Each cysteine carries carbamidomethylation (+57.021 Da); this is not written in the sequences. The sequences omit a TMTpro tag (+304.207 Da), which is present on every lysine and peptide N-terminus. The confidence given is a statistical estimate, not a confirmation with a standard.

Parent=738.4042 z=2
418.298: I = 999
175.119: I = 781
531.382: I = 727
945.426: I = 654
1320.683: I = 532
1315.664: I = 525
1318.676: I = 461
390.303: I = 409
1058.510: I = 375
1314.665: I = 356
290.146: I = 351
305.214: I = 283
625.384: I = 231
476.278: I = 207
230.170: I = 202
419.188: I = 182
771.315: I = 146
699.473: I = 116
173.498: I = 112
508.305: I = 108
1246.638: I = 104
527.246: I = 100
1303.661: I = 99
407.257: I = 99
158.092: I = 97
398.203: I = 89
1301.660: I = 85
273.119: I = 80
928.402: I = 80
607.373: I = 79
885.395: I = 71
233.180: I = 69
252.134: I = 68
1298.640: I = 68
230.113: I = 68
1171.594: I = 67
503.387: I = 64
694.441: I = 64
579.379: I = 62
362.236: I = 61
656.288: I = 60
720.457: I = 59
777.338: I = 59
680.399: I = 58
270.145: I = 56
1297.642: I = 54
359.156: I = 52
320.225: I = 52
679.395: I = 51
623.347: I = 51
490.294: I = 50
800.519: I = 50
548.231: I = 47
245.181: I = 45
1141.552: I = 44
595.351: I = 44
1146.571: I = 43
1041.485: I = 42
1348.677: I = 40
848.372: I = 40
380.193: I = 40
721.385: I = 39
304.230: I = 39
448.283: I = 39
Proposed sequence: IIPATQEEDR
Estimated probability: 99%
Modifications: only the fixed ones
Calculated monoisotopic mass: 1474.7952 Da
Precursor error: -0.9 ppm
Cleavages seen: 9 of 9
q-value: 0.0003
Protein's organism: Rattus norvegicus
Measured neutral mass: 1474.794 Da
Residues the ladder does not order: none
Interpreted peaks: y1-NH3 (158.092); y1 (175.119); internal TQ (230.113); internal PAT-H2O (252.134); internal PAT (270.145); y2-NH3 (273.119); y2 (290.146); cleaved tag (305.214); internal TQE (359.156); a1 (390.303); internal PATQ (398.203); b1 (418.298); y3 (419.188); a2 (503.387); internal PATQE (527.246); b2 (531.382); y4 (548.231); internal PATQEE (656.288); b4 (699.473); y6 (777.338); b5 (800.519); y7 (848.372); y8-NH3 (928.402); y8 (945.426); y9-NH3 (1041.485); y9 (1058.510)

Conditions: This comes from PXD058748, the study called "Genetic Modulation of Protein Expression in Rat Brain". organism=Rattus norvegicus. The sample: material: whole brain. Protease used: trypsin. Data were collected with HCD fragmentation on Orbitrap Fusion.